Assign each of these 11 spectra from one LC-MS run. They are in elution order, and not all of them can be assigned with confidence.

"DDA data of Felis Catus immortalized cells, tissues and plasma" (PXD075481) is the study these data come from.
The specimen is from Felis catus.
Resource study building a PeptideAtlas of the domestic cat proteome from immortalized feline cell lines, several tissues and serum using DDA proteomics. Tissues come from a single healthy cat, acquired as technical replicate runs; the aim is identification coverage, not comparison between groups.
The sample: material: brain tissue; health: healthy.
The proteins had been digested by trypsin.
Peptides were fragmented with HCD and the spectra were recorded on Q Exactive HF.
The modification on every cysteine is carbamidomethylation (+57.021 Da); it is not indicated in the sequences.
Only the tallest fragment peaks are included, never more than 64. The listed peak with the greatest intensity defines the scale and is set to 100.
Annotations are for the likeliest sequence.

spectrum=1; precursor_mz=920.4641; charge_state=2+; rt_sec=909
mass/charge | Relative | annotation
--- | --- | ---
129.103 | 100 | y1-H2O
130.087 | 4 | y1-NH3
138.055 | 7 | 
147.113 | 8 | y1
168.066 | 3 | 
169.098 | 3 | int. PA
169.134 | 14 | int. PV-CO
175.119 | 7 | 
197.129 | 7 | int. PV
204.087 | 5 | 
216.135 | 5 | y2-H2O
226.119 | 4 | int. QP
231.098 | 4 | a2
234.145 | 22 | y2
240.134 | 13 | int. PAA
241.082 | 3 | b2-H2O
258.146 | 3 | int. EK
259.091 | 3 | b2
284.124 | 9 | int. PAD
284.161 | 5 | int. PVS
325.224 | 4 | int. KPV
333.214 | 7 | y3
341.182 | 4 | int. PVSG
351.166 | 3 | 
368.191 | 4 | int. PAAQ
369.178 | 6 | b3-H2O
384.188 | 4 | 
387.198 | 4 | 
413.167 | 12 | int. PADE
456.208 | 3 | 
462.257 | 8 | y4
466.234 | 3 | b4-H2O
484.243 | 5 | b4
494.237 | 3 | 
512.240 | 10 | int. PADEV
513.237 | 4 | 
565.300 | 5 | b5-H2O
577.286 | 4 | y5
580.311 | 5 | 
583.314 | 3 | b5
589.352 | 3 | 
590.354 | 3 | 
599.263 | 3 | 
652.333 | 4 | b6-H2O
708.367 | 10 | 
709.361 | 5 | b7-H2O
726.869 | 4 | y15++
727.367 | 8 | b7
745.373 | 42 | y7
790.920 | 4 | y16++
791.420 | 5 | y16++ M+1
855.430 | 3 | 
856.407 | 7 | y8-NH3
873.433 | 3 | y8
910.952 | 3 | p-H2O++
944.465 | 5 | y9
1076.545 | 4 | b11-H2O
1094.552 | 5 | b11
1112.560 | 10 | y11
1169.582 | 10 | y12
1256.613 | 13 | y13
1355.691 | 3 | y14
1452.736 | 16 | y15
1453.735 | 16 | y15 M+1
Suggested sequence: EEKPVSGPAAQPADEVSK via the M+1 peak [very strong, 99%]
Elemental formula: C78H127N21O30
Calculated monoisotopic mass: 1837.9058 Da
Backbone bonds with an ion: 14 of 17
Protein: FERM domain-containing protein (EPB41L2, A0ABI7X4X9)
Position in protein: 147-164

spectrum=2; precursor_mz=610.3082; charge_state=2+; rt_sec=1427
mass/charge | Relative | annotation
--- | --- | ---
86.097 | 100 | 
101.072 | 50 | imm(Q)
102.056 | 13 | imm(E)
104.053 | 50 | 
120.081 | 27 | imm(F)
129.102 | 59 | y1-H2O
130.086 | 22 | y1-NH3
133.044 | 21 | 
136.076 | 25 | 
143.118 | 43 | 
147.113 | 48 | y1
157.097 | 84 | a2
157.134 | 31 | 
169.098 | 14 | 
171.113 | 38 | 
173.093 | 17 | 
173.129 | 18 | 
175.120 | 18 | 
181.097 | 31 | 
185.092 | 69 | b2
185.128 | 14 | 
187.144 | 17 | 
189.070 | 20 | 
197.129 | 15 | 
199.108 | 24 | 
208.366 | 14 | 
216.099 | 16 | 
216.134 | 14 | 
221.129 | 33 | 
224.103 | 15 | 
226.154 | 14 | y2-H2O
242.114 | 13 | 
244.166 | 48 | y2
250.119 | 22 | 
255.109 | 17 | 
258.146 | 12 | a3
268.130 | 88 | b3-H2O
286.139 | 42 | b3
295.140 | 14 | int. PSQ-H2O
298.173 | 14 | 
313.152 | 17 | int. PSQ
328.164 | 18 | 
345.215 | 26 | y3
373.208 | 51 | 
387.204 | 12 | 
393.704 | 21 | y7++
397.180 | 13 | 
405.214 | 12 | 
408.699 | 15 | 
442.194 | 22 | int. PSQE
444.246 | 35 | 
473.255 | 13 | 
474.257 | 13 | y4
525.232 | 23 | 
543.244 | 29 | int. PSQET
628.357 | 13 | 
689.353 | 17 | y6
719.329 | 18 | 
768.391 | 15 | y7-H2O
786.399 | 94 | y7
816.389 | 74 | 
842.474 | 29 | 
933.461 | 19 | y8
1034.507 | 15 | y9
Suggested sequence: SPTFPSQETPK via the M+1 peak [very strong, 99%]
Elemental formula: C54H83N13O19
Calculated monoisotopic mass: 1217.5928 Da
Backbone bonds with an ion: 8 of 10
Protein: MAP7 domain containing 2 (XPC, A0ABI7VX65)
Position in protein: 341-351

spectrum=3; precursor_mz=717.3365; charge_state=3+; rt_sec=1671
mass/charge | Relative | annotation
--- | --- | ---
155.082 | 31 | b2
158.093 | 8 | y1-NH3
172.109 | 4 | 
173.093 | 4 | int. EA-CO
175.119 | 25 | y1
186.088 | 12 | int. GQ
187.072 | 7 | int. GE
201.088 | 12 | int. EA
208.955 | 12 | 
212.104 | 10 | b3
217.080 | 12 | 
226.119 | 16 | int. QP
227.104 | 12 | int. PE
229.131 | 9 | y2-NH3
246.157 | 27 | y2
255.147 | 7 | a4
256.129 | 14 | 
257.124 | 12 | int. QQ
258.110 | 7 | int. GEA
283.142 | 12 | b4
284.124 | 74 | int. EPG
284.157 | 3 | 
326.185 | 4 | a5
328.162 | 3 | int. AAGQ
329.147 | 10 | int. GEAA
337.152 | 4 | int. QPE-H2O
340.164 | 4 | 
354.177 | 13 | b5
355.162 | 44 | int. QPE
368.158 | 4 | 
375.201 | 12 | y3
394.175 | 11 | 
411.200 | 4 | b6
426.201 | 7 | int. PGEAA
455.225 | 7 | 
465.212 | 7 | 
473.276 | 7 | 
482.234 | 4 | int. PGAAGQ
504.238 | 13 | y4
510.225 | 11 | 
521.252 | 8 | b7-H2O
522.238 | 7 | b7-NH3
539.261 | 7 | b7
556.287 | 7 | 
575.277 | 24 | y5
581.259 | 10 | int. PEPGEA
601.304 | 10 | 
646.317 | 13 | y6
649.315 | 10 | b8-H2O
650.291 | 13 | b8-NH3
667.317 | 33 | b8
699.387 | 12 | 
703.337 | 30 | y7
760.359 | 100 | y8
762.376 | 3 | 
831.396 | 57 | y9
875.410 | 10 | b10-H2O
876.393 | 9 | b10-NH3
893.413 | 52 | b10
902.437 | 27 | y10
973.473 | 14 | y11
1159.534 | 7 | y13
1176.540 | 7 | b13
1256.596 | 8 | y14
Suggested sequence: GPGAAGQQPEPGEAAAGGAAEEAR via the M+1 peak [very strong, 99%]
Elemental formula: C87H137N29O35
Calculated monoisotopic mass: 2147.9832 Da
Backbone bonds with an ion: 20 of 23
Protein: Acyl-CoA binding domain containing 3 (ACBD3, A0ABI7WT68)
Position in protein: 50-73

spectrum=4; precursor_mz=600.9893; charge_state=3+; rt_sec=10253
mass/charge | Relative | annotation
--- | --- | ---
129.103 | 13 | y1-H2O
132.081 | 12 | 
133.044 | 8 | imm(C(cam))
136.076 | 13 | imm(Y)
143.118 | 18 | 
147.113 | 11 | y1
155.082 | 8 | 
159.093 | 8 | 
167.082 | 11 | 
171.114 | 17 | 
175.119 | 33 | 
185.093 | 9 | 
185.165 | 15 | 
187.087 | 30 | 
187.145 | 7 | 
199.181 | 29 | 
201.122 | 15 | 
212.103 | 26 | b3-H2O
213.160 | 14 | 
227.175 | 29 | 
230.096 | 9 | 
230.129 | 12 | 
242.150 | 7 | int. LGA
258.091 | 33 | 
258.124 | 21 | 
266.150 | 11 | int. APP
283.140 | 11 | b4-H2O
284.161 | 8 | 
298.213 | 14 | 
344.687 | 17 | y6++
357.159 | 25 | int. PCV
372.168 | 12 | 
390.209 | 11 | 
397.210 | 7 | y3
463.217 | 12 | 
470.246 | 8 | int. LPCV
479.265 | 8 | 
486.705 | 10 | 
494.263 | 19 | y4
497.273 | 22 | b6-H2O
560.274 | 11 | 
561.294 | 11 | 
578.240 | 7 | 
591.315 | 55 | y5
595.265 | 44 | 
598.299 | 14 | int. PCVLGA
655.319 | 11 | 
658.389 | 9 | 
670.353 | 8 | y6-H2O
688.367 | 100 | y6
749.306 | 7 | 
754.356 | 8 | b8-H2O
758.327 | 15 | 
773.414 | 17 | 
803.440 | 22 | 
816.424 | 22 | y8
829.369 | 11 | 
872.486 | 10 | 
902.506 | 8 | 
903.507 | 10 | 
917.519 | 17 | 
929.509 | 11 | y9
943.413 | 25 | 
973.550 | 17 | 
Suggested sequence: GATATLPCVLGAPPPSYK via the M+1 peak [strong, 90%]
Elemental formula: C81H130N20O24S
Calculated monoisotopic mass: 1798.9288 Da
Backbone bonds with an ion: 7 of 17
Protein: Hyaluronan and proteoglycan link protein 2 (HAPLN2, A0ABI7WR14)
Position in protein: 51-68

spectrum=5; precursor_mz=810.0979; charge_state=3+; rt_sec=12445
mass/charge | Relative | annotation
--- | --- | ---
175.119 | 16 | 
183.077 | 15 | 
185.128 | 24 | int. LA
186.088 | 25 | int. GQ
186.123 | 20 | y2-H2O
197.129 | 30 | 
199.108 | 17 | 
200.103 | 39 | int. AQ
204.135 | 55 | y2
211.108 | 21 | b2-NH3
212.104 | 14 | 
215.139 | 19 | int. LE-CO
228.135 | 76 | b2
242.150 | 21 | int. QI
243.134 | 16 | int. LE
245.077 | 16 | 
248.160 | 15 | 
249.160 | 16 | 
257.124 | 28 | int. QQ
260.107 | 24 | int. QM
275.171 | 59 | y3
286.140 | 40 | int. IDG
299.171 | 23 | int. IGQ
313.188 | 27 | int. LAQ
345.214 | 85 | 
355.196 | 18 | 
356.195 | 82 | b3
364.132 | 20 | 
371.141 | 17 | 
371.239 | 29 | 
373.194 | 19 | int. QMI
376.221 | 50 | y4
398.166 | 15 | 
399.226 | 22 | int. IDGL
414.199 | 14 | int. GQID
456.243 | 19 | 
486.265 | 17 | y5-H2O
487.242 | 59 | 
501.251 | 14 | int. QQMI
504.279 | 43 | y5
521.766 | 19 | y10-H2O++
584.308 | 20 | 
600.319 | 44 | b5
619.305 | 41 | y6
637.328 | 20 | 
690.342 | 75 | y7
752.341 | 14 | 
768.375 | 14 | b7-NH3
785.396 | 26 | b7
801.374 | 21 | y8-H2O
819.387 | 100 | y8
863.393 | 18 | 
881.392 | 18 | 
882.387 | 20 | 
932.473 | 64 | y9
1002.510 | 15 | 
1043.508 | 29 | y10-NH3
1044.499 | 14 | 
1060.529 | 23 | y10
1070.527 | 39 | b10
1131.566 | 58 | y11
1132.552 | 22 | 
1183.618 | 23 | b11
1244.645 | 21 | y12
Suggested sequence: VQQMIGQIDGLLAQLEADQTAGK via the M+1 peak [very strong, 99%]
Elemental formula: C103H175N29O36S
Calculated monoisotopic mass: 2426.2475 Da
Backbone bonds with an ion: 16 of 22
Protein: Mitochondrial proton/calcium exchanger protein (LETM1, A0ABI7YK53)
Position in protein: 611-633

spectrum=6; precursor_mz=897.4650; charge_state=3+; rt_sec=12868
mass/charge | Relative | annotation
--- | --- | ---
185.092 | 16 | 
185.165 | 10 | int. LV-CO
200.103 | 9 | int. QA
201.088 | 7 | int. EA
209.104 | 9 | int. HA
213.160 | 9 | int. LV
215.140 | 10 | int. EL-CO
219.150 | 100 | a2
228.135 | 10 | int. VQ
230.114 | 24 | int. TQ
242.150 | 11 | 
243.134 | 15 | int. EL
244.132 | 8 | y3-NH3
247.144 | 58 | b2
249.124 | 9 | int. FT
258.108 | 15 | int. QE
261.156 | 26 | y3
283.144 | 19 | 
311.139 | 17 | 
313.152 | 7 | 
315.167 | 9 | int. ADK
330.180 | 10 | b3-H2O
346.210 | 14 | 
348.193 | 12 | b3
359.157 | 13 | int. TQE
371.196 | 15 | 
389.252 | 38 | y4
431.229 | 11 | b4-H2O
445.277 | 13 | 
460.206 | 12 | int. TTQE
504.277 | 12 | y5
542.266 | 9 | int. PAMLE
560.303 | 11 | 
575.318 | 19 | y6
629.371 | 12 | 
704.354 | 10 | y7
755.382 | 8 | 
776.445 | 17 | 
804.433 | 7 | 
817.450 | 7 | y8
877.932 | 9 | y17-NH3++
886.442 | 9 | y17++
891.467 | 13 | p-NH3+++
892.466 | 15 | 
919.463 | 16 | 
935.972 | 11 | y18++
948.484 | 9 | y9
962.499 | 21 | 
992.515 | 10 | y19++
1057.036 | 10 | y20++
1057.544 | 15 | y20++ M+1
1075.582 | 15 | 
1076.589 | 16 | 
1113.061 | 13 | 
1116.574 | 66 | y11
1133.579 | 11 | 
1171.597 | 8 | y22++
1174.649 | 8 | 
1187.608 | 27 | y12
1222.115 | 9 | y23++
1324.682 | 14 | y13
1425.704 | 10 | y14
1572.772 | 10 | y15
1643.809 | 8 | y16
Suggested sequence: VFTTQELVQAFTHAPAMLEADKGGK via the M+1 peak [very strong, 99%]
Elemental formula: C120H189N31O37S
Calculated monoisotopic mass: 2688.3581 Da
Backbone bonds with an ion: 19 of 24
Protein: Activator of Hsp90 ATPase AHSA1-like N-terminal domain-containing protein (AHSA1, A0ABI7ZSU1)
Position in protein: 225-249

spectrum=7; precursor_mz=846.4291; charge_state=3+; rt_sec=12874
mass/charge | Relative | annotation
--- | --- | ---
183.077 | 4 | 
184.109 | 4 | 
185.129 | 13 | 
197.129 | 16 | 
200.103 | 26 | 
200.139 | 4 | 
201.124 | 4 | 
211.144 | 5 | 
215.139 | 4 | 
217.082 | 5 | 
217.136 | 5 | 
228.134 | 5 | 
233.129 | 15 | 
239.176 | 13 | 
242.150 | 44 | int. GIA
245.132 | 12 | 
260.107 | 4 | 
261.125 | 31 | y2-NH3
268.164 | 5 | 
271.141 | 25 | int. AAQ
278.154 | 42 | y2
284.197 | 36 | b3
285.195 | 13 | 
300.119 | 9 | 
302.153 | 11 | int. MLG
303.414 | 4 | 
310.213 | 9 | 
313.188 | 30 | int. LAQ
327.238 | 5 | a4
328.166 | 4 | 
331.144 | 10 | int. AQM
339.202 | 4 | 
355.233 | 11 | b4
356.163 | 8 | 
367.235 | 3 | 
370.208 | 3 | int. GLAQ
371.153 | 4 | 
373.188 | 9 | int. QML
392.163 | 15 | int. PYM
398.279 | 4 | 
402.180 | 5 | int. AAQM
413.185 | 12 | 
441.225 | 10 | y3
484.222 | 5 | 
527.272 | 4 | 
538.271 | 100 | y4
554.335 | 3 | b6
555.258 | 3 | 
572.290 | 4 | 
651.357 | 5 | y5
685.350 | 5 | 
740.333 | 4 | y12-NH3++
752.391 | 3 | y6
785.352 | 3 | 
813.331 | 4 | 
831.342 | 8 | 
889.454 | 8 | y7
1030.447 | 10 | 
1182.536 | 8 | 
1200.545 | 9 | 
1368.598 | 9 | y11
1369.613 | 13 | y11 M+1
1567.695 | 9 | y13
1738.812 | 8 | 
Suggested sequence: IGIAAQMLGLAQGCFDHTIPYMK via the M+2 peak [very strong, 98%]
Elemental formula: C113H179N29O31S3
Calculated monoisotopic mass: 2534.2484 Da
Backbone bonds with an ion: 11 of 22
Protein: Short/branched chain specific acyl-CoA dehydrogenase, mitochondrial (ACADSB, A0ABI7X857)
Position in protein: 331-353

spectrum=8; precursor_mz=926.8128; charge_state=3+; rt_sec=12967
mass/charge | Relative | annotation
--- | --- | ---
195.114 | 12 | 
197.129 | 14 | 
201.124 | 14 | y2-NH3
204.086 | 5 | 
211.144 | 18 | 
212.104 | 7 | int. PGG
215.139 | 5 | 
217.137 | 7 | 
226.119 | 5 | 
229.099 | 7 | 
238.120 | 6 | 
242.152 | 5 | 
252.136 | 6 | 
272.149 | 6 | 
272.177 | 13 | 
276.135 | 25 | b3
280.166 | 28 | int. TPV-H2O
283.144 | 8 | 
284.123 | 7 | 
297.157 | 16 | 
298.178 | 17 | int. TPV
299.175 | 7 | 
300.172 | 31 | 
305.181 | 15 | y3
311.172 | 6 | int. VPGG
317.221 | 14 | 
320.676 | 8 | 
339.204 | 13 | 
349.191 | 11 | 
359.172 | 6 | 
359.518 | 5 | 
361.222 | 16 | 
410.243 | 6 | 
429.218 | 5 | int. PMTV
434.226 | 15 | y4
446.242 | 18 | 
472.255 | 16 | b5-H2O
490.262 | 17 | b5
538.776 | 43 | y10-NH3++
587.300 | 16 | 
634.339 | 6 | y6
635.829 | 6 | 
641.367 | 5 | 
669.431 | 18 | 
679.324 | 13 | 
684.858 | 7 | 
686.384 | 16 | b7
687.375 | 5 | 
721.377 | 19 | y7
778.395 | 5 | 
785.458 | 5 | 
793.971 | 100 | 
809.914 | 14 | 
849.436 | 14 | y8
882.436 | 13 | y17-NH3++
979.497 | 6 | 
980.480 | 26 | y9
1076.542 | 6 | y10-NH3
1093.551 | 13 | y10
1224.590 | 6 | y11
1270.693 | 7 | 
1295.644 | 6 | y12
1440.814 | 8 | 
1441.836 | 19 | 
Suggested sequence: AGFITPVPGGVGPMTVAMLMQSTVESAK via the M+2 peak [strong, 90%]
Elemental formula: C122H202N30O37S3
Calculated monoisotopic mass: 2775.4009 Da
Backbone bonds with an ion: 12 of 27
Protein: C-1-tetrahydrofolate synthase, cytoplasmic (MTHFD1, A0ABI8A560)
Position in protein: 265-292

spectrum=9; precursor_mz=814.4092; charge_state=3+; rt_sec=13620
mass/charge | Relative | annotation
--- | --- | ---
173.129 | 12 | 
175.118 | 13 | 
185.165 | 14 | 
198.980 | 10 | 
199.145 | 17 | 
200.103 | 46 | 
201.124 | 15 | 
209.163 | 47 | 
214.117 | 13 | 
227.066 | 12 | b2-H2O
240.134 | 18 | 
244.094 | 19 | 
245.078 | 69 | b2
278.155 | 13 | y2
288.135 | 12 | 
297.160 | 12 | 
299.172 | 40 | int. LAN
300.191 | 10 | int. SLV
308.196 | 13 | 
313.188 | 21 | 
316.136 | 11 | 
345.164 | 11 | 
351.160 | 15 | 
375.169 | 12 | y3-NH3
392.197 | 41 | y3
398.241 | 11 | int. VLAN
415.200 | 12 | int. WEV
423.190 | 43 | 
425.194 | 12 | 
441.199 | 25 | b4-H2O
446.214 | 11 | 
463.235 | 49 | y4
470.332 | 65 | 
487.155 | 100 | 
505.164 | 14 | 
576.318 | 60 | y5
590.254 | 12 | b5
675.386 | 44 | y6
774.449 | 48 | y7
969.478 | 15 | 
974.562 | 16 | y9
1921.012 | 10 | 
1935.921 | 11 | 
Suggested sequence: EDITMWEVNEAFSLVVLANMK via the M+2 peak [moderate, 80%]; or EDITMWEVN(deam)EAFSLVVLANMK via the M+1 peak [very weak, 5%]
Either deamidation, or the instrument picked a heavier isotope.
Protein: Acetyl-CoA acetyltransferase, mitochondrial (ACAT1, A0ABI7XE45)
Position in protein: 345-365

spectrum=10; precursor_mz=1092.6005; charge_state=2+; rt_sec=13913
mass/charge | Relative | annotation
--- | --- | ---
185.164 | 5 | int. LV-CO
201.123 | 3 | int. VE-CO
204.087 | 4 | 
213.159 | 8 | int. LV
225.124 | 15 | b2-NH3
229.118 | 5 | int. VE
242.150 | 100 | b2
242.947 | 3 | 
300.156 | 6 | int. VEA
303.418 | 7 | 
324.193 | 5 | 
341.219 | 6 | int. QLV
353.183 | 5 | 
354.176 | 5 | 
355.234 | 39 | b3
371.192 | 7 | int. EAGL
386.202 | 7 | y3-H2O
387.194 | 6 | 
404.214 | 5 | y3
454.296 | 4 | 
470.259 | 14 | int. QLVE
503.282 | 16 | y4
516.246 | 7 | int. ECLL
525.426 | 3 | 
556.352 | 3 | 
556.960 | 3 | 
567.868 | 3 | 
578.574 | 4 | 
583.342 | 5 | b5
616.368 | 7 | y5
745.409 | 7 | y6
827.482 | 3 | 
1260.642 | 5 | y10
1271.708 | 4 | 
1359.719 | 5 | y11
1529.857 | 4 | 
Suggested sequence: LQLVEAGLVECLLEIVQEK via the M+1 peak [very strong, 99%]
Elemental formula: C97H167N23O31S
Calculated monoisotopic mass: 2182.1919 Da
Backbone bonds with an ion: 9 of 18
Protein: Rap1 GTPase-GDP dissociation stimulator 1 (RAP1GDS1, A0ABI7Y9G1)
Position in protein: 259-277

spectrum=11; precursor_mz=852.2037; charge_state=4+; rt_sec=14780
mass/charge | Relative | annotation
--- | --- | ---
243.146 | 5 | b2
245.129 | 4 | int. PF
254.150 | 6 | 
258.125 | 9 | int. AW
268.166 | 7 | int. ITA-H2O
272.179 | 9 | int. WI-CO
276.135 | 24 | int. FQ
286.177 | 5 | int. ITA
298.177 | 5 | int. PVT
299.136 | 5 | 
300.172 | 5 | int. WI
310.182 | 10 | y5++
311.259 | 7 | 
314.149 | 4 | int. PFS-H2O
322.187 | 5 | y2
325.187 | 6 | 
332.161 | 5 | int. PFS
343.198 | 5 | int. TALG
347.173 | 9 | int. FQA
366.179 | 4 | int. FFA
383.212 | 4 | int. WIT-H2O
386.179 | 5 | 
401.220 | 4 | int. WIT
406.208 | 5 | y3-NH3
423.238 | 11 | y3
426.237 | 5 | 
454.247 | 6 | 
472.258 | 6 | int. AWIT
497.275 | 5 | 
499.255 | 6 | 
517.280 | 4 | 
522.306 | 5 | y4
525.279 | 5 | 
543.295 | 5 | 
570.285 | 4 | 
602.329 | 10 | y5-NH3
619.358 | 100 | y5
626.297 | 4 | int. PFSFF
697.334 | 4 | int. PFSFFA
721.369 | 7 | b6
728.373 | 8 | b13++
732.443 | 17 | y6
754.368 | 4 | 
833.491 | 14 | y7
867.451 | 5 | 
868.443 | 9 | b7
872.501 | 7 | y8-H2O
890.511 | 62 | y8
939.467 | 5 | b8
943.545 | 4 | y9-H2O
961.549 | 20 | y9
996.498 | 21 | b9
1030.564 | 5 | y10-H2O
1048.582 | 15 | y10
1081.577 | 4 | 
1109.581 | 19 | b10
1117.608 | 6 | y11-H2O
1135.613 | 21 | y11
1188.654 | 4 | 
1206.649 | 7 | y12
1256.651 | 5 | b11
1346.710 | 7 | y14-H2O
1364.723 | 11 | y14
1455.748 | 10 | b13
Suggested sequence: KNPFSFFAGIFQAWITALGTASSAGTLPVTFR via the M+2 peak [very strong, 99%]
Elemental formula: C162H239N39O42
Calculated monoisotopic mass: 3402.7765 Da
Backbone bonds with an ion: 20 of 31
Protein: Amino acid transporter (SLC1A2, Q9BDJ1)
Position in protein: 342-373